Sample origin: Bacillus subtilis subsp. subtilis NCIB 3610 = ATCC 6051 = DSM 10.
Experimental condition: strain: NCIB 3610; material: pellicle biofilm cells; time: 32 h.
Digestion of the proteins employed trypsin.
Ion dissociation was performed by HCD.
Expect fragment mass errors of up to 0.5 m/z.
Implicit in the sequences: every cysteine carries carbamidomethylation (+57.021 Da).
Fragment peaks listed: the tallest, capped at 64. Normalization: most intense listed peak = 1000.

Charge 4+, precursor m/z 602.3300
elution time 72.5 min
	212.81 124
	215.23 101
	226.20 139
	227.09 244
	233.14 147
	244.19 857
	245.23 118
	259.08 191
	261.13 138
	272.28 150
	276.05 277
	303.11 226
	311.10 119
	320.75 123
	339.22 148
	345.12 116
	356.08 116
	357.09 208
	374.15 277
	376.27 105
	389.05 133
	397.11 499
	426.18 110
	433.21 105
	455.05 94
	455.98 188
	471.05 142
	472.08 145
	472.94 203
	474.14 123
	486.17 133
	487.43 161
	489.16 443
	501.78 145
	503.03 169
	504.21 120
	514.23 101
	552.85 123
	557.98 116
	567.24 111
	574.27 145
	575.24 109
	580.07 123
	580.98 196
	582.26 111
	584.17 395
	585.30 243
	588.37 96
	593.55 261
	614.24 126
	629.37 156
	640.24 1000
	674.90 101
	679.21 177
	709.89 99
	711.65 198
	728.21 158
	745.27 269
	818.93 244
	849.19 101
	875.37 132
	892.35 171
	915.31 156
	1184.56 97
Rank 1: LLFDIMSHLNPYLGIVFANTK
Confidence in the match: 0.90
PTMs: none | Molecular formula: C114H176N26O29S | Share of listed intensity explained: 26% | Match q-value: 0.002 | Source protein: DEAD-box ATP-dependent RNA helicase CshB (cshB, P54475) | Protein's organism: Bacillus subtilis | Residues whose order the peaks leave open: I5-N10, P11-G14, A18-K21
Assignments:
	212.81 124 = unassigned
	215.23 101 = unassigned
	226.20 139 = unassigned
	227.09 244 = b2
	233.14 147 = unassigned
	244.19 857 = unassigned
	245.23 118 = unassigned
	259.08 191 = unassigned
	261.13 138 = unassigned
	272.28 150 = unassigned
	276.05 277 = unassigned
	303.11 226 = unassigned
	311.10 119 = unassigned
	320.75 123 = unassigned
	339.22 148 = unassigned
	345.12 116 = y3-NH3
	356.08 116 = b3-H2O
	357.09 208 = unassigned
	374.15 277 = b3
	376.27 105 = unassigned
	389.05 133 = unassigned
	397.11 499 = y7 2+
	426.18 110 = unassigned
	433.21 105 = y4
	455.05 94 = unassigned
	455.98 188 = unassigned
	471.05 142 = unassigned
	472.08 145 = unassigned
	472.94 203 = unassigned
	474.14 123 = unassigned
	486.17 133 = unassigned
	487.43 161 = unassigned
	489.16 443 = b4
	501.78 145 = unassigned
	503.03 169 = unassigned
	504.21 120 = unassigned
	514.23 101 = unassigned
	552.85 123 = unassigned
	557.98 116 = unassigned
	567.24 111 = unassigned
	574.27 145 = unassigned
	575.24 109 = unassigned
	580.07 123 = y5
	580.98 196 = unassigned
	582.26 111 = unassigned
	584.17 395 = unassigned
	585.30 243 = unassigned
	588.37 96 = unassigned
	593.55 261 = unassigned
	614.24 126 = unassigned
	629.37 156 = unassigned
	640.24 1000 = y17 3+
	674.90 101 = unassigned
	679.21 177 = y6
	709.89 99 = unassigned
	711.65 198 = unassigned
	728.21 158 = unassigned
	745.27 269 = unassigned
	818.93 244 = unassigned
	849.19 101 = unassigned
	875.37 132 = unassigned
	892.35 171 = unassigned
	915.31 156 = unassigned
	1184.56 97 = b10